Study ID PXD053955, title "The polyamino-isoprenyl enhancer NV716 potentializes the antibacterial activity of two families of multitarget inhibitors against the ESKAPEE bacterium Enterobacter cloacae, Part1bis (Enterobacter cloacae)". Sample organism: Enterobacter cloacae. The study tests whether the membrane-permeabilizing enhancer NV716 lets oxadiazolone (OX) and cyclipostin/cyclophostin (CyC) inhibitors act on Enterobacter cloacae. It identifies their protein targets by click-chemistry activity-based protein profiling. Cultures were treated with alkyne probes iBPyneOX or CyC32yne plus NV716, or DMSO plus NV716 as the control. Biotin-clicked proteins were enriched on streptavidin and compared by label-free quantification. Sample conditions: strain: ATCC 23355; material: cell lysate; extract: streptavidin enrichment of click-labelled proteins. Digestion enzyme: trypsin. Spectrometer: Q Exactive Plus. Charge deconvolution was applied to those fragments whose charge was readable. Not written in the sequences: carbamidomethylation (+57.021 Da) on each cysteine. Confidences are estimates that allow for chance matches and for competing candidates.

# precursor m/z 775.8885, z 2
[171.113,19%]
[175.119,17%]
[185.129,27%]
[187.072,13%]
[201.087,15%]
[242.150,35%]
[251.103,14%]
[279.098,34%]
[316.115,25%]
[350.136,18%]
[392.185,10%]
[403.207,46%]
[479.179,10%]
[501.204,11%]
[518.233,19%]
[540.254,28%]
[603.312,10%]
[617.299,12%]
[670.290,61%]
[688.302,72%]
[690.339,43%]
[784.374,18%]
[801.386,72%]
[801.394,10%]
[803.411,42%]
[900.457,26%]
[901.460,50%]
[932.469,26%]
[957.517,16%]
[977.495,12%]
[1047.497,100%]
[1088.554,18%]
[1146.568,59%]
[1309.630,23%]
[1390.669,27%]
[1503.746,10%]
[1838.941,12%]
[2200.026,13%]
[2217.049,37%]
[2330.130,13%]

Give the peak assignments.
| m/z | ion |
|---|---|
| 171.11 | b2 |
| 175.12 | y1 |
| 242.15 | b3 |
| 316.12 | int(ADE) |
| 603.31 | y5 |
| 690.34 | y6 |
| 932.47 | y8 |
| 1047.50 | y9 |
| 1146.57 | y10 |
| 1309.63 | y11 |

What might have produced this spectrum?
GLAYVDELSADEIR (confidence 99%)

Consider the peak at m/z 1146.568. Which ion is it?
The peak at m/z 1146.568 comes from y10, that is, the last 10 residues (VDELSADEIR), charge 1+.

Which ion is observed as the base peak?
The identity of the m/z 1047.497 peak is y9: the last 9 residues (DELSADEIR), charge 1+.

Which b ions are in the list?
b2 and b3.